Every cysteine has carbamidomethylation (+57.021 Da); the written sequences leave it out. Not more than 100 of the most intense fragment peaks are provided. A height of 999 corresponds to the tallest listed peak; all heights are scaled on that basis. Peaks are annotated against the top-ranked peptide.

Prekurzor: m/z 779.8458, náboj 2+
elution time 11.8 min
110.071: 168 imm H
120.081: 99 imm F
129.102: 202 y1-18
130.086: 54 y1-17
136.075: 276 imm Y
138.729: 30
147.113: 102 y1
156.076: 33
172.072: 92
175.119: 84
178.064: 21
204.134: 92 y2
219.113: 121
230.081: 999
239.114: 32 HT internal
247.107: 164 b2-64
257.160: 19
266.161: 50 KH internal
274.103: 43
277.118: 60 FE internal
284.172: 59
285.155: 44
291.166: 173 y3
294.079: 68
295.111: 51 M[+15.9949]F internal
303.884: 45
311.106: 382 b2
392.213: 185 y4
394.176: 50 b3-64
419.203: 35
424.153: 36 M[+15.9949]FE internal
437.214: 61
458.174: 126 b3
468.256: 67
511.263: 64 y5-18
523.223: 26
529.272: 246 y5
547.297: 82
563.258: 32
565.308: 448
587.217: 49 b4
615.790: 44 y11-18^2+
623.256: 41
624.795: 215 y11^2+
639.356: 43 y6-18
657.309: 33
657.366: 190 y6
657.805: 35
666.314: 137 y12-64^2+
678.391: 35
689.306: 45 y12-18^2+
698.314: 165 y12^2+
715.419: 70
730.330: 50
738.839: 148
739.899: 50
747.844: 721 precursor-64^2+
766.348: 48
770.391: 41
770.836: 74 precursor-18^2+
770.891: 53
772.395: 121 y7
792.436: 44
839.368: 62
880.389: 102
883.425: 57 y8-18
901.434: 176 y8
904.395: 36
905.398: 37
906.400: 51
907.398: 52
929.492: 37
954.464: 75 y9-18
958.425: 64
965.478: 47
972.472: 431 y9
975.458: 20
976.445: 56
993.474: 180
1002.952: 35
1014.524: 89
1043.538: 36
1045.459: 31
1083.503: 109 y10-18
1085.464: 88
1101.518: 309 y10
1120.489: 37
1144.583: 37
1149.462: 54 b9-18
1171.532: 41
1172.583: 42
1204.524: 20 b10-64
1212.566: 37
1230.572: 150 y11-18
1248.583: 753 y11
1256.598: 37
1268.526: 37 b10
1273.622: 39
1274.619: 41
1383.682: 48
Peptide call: YM[+15.9949]FEAEDKHTSGK
Certainty: 99%
Other contenders: none in contention
Modifications: oxidation on M2; Formula: C67H99N17O24S; Calculated mass: 1557.6770 Da; Matched intensity: 60%; Bonds covered: 12 of 12; Source protein: Titin (TTN, Q8WZ42); Location: 12836-12848; Species: Homo sapiens; Stretches of unproven order: none

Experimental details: Species: Homo sapiens. The sample: material: right atrium biopsy; clinical group: mitral valve regurgitation; fraction: 10. Peptides were generated by digestion with trypsin. The peptide ions were fragmented by HCD; the mass spectrometer was Q Exactive.